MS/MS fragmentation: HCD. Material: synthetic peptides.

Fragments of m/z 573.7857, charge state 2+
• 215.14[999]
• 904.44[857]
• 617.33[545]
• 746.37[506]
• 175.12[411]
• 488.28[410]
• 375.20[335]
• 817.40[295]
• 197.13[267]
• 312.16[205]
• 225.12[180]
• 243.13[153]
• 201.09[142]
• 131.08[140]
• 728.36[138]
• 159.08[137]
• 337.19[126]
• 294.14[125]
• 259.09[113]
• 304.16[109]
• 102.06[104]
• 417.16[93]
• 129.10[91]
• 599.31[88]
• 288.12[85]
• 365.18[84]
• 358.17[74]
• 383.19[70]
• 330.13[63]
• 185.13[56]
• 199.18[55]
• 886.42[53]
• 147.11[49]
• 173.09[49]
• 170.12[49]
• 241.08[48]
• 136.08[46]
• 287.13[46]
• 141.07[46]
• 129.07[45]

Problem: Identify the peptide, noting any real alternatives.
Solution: ELSAEEIAER
ID confidence: very high

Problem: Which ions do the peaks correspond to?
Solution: 102.06 a1 | 131.08 int SA-CO | 141.07 int SA-H2O | 159.08 int SA | 173.09 int AE-CO | 175.12 y1 | 185.13 int IA | 201.09 int AE | 215.14 a2 | 225.12 b2-H2O | 241.08 int EE-H2O | 243.13 b2 | 259.09 int EE | 287.13 y2-NH3 | 288.12 int SAE | 304.16 y2 | 312.16 b3-H2O | 330.13 int AEE | 358.17 y3-NH3 | 375.20 y3 | 383.19 b4-H2O | 417.16 int SAEE | 488.28 y4 | 599.31 y5-H2O | 617.33 y5 | 728.36 y6-H2O | 746.37 y6 | 817.40 y7 | 886.42 y8-H2O | 904.44 y8

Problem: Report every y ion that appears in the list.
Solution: y1, y2, y3, y4, y5, y6, y7 and y8.

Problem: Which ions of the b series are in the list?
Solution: b2.

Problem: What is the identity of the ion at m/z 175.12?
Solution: The peak at m/z 175.12 is the ion y1, which here means the last residue (R), charge 1+.

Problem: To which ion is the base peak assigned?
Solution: m/z 215.14 is assigned as a2, that is, the first 2 residues (EL), charge 1+, minus CO.